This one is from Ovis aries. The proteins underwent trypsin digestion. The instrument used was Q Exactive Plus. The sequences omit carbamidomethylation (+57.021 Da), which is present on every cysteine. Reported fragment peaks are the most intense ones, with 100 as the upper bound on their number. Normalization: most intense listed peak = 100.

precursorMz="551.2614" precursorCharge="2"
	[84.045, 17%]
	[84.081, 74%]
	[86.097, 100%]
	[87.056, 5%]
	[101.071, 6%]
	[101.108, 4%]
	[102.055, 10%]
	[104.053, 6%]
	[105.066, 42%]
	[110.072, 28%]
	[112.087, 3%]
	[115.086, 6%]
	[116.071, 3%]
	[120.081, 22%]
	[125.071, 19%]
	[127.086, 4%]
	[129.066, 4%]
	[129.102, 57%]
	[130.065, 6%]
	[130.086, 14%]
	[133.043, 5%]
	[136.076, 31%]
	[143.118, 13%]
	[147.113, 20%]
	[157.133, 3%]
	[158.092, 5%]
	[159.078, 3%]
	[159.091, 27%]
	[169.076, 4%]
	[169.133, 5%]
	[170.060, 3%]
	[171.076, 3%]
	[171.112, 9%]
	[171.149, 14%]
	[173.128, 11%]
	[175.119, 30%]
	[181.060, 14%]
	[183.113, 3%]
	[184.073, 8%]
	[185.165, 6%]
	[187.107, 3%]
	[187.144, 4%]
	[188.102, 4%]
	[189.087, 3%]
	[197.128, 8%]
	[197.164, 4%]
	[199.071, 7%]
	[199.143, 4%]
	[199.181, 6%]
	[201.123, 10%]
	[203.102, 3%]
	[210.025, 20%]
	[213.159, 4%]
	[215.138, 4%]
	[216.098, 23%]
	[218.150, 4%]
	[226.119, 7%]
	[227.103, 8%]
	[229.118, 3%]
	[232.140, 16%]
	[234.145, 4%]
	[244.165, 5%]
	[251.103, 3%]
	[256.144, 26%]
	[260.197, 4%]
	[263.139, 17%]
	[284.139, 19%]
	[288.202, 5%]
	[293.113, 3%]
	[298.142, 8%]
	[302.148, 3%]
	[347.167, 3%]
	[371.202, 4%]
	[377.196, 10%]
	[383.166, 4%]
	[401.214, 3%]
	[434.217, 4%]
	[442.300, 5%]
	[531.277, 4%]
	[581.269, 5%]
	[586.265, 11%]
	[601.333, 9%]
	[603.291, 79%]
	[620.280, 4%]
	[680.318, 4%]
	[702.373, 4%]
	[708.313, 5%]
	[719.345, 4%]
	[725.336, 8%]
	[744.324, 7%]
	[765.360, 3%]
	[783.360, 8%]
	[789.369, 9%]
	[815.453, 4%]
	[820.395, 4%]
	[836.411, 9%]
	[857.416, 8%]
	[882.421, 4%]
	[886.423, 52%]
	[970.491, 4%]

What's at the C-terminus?
That is arginine (R).

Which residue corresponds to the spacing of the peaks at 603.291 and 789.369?
A gap of 186.078 fits tryptophan (W), residue mass 186.079.

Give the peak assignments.
y5 (603.29), y7 (886.42), y1 (175.12), W immonium (159.09), b2 (216.10), E-H2O immonium (84.05), y5-NH3 (586.27), E immonium (102.06), y3 (377.20), y6 (789.37), int PEA (298.14), b2-NH3 (199.07), Q immonium (101.07), M immonium (104.05), int PWPEA (581.27), y1-NH3 (158.09), a2 (188.10), y5++ (302.15), R-NH3 immonium (112.09)

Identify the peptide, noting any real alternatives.
SQPWPEAMR - near certain

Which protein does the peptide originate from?
Angiotensin-converting enzyme (JEQ12_002624, A0A835ZYJ7), residues 1191 to 1199; the same sequence is also encoded elsewhere (other genes: 1).